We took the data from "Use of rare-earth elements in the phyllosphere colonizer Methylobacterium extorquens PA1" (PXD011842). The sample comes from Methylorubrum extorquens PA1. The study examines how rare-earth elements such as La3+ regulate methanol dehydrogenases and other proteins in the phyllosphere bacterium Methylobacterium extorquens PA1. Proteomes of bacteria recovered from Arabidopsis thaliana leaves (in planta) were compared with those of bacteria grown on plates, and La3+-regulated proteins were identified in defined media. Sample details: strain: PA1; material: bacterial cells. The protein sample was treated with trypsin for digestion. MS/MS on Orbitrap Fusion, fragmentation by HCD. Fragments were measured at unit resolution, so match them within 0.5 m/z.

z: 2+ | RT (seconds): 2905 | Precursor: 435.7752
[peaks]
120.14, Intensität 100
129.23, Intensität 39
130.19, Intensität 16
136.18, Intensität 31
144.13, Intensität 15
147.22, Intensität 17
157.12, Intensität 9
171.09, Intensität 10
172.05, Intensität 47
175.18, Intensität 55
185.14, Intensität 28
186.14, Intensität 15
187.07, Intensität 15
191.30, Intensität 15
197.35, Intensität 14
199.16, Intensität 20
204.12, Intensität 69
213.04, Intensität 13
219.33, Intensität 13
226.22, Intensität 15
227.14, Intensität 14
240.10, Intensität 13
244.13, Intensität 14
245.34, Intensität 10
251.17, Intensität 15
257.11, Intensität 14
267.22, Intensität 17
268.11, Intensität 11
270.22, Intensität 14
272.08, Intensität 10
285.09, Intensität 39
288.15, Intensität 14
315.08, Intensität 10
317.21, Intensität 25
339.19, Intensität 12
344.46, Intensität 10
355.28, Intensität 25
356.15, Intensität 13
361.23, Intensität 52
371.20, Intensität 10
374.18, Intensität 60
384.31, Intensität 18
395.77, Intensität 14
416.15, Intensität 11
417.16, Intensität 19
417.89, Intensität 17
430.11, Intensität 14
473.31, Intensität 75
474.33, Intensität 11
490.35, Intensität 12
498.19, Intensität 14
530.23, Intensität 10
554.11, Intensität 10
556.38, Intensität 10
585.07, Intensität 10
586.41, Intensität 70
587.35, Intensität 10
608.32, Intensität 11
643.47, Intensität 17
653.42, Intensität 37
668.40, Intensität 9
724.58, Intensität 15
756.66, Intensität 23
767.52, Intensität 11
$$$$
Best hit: NGLIVGIGK [99%]
Modified residues: none
Elemental formula: C39H71N11O11
Precursor error: +2.7 ppm
Matched intensity: 34%
Bond coverage: 7 of 8
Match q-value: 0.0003
Precursor neutral mass: 869.536 Da
Stretches of unproven order: N1-G2
Ion assignments:
144.13	a2
147.22	y1
172.05	b2
204.12	y2
257.11	a3
267.22	b3-H2O
285.09	b3
317.21	y3
374.18	y4
473.31	y5
474.33	y5 isotope
586.41	y6
587.35	y6 isotope